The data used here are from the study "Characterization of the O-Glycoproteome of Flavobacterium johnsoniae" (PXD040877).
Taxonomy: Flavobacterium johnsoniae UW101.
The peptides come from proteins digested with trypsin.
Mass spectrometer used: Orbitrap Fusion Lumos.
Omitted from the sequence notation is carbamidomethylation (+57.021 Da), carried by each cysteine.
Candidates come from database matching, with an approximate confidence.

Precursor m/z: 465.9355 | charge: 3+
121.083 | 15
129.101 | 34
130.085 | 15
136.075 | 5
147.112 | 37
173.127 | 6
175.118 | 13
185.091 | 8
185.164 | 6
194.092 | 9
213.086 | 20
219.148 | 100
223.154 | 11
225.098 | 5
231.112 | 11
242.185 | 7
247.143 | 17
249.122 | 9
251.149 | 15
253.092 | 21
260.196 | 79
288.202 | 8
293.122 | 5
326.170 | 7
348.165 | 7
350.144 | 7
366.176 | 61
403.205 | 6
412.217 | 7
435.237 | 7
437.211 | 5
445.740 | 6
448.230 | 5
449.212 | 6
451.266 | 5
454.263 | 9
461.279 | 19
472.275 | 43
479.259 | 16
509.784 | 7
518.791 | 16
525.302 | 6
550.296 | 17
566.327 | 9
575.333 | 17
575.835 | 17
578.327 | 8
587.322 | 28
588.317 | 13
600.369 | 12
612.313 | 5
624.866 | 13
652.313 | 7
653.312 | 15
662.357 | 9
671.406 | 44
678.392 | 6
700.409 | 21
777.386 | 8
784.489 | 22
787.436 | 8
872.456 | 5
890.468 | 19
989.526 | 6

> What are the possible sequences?
FVIDHIAKPDIK (99%)

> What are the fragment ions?
129.101	y1-H2O
130.085	y1-NH3
147.112	y1
185.091	int PD-CO
213.086	int PD
219.148	a2
223.154	int HI-CO
225.098	int DH-CO
242.185	y2-H2O
247.143	b2
251.149	int HI
253.092	int DH
260.196	y2
326.170	int PDI
366.176	int IDH
412.217	int AKPD
437.211	int DHIA
454.263	y4-H2O
461.279	y8++
472.275	y4
479.259	int IDHI
509.784	y9-H2O++
518.791	y9++
566.327	y10-H2O++
575.333	y10++
575.835	y10++ isotope
600.369	y5
612.313	b5
624.866	y11++
671.406	y6
784.489	y7